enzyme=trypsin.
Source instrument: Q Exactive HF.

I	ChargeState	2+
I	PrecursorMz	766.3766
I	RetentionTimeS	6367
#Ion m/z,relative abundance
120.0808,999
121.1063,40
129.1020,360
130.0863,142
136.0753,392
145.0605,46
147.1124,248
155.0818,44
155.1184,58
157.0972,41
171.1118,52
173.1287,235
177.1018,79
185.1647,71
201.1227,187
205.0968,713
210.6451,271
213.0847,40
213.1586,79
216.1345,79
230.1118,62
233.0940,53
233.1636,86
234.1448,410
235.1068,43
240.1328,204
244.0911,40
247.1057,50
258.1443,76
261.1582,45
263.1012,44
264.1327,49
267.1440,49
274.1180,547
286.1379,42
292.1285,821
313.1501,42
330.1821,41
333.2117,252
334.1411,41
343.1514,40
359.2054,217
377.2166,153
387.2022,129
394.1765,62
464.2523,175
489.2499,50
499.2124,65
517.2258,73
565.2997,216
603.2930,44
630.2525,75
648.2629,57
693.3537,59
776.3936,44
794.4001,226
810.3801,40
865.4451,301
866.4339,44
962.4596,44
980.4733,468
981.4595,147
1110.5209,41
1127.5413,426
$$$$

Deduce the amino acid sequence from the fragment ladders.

With m/z 766.3766 and charge 2+, the precursor has a neutral mass of 1530.739 Da.

The y series is read from the C-terminus and starts from water plus a proton (19.018):
y1 147.1124: +128.0946 = K
y2 234.1448: +87.0324 = S
y3 333.2117: +99.0669 = V
y4 464.2523: +131.0406 = M
y5 565.2997: +101.0474 = T
y6 693.3537: +128.0540 = Q
y7 794.4001: +101.0464 = T
y8 865.4451: +71.0450 = A
y9 980.4733: +115.0282 = D
y10 1127.5413: +147.0680 = F
Last y ion to MH+: 404.20 = an open gap

b ions in order from the N-terminus, measured from a proton (1.007):
b2 205.0968: +204.0895 = a gap consistent with F + G
b3 292.1285: +87.0317 = S

Between the cleavages of b 292.1285 and y 1127.5413, by the precursor mass: 113.08 = L/I

Partial sequence: (204.0895 Da)SLFDATQTMVSK. L = Leu or Ile.

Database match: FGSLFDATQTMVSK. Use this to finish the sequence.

The gap of 204.0895 is FG, calculated 204.090.
Whole peptide: calculated 1530.739 Da, measured 1530.739.

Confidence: secure, 99%
Identified fragments:
y(1) +K	147.1124
y(2) +S	234.1448
y(3) +V	333.2117
y(4) +M	464.2523
y(5) +T	565.2997
y(6) +Q	693.3537
y(7) +T	794.4001
y(8) +A	865.4451
y(9) +D	980.4733
y(10) +F	1127.5413
b(2) +FG	205.0968
b(3) +S	292.1285
y(1)-H2O	129.1020
y(1)-NH3	130.0863
y(2)-H2O	216.1345
y(7)-H2O	776.3936
y(9)-H2O	962.4596
y(10)-NH3	1110.5209
b(3)-H2O	274.1180
b(4)-H2O	387.2022
a(2)	177.1018
a(3)	264.1327
int GS	145.0605
int SL-CO	173.1287
int SL	201.1227
int TQ	230.1118
int TM	233.0940
int LF-CO	233.1636
int FD-CO	235.1068
int GSL-H2O	240.1328
int GSL	258.1443
int LF	261.1582
int FD	263.1012
int FDA	334.1411
F immonium	120.0808